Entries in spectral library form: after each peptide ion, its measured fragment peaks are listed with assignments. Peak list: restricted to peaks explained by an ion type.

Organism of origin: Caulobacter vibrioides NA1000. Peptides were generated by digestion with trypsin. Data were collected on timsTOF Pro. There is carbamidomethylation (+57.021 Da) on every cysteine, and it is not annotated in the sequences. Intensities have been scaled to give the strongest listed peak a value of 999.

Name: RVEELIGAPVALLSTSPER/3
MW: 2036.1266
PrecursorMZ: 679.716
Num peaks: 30
268.163 70 APV internal
381.247 79 PVAL internal
384.185 111 y3-NH3
401.215 135 y3
488.247 232 y4
497.239 30 b4-NH3
514.262 60 b4
532.809 85 b10 2+
533.309 85 b10 2+ M+1
568.324 118 b11 2+
589.296 394 y5
609.337 47 b5-H2O
610.320 35 b5-NH3
627.348 254 b5
676.327 871 y6
740.425 146 b6
766.453 35 b15-H2O 2+
789.407 402 y7
797.450 391 b7
810.462 35 b16-NH3 2+
840.493 267 a8
868.487 999 b8
885.467 37 y8-NH3
902.497 317 y8
965.545 199 b9
973.535 126 y9
1064.612 57 b10
1135.650 245 b11
1169.654 68 y11
1248.735 76 b12
Confidence: confident, 99%

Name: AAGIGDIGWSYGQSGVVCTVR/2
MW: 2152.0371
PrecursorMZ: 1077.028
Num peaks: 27
343.161 31 GIGD internal
375.234 13 y3
467.222 36 b6-H2O
485.236 60 b6
535.268 29 y4
570.325 30 a7
580.311 13 b7-H2O
598.320 61 b7
634.333 70 y5
637.331 28 b8-H2O
655.345 42 b8
733.401 15 y6
790.426 29 y7
823.411 17 b9-H2O
841.412 46 b9
877.456 41 y8
928.452 19 b10
1062.533 67 y10
1068.022 23 parent-H2O 2+
1073.520 13 b11-H2O
1225.597 22 y11
1312.644 22 y12
1498.708 15 y13
1668.821 20 y15
1840.876 15 y17
2010.975 74 y19
2153.045 999 parent
Confidence: confident, 99%